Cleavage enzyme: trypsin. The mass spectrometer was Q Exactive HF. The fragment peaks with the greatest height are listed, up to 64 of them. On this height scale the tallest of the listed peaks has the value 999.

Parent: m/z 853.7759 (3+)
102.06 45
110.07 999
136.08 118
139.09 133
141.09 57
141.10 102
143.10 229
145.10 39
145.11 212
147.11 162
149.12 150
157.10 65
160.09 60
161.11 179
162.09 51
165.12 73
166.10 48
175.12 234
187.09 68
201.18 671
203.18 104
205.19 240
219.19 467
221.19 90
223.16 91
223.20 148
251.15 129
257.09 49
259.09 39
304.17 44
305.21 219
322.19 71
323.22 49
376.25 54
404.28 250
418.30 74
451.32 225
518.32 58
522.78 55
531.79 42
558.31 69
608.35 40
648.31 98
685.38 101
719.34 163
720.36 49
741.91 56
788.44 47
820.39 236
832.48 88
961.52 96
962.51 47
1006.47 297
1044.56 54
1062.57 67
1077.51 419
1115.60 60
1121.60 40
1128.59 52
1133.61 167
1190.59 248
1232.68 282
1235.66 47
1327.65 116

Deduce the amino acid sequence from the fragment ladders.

The 3+ precursor ion, m/z 853.7759, has neutral mass 2558.306 Da.

Here is the y series, read from the C-terminus and starting from water plus a proton (19.018):
y1 175.12: +156.10 = R
y(n) 648.31: +473.19 = a gap, not read here
y(n) 719.34: +71.03 = A
y(n) 820.39: +101.05 = T
y(n) 1006.47: +186.08 = W
y(n) 1077.51: +71.04 = A
y(n) 1190.59: +113.08 = L/I
y(n) 1327.65: +137.06 = H
From the last y ion up to MH+: 1231.66 = a gap, not read here

Start at 1.007 (a proton) and follow the b series from the N-terminus:
b1 404.28: +403.27 = V with the terminal +304.21
b2 518.32: +114.04 = N
b(n) 832.48: +314.16 = a gap, not read here
b(n) 961.52: +129.04 = E
b(n) 1062.57: +101.05 = T
b(n) 1133.61: +71.04 = A
b(n) 1232.68: +99.07 = V

That gives [+304.2054]-VN<gap 314.16>ETAVHLAWTA<gap 473.19>R; these steps do not settle the rest. Any L could be I.

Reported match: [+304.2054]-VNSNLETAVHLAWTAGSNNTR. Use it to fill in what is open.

- SNL: calculated 314.159, observed 314.16
- GSNNT: calculated 473.187, observed 473.19
Peptide mass: 2558.314 Da (calculated).

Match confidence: 99%
Identified fragments: 102.06 (imm E); 110.07 (imm H); 175.12 (y(1)); 223.16 (int(HL-CO)); 251.15 (int(HL)); 305.21 (cleaved tag); 322.19 (int(HLA)); 404.28 (b(1)); 518.32 (b(2)); 648.31 (y(6)); 685.38 (b(10)^2); 719.34 (y(7)); 741.91 (b(11)^2); 820.39 (y(8)); 832.48 (b(5)); 961.52 (b(6)); 1006.47 (y(9)); 1044.56 (b(7)-H2O); 1062.57 (b(7)); 1077.51 (y(10)); 1115.60 (b(8)-H2O); 1133.61 (b(8)); 1190.59 (y(11)); 1232.68 (b(9)); 1327.65 (y(12))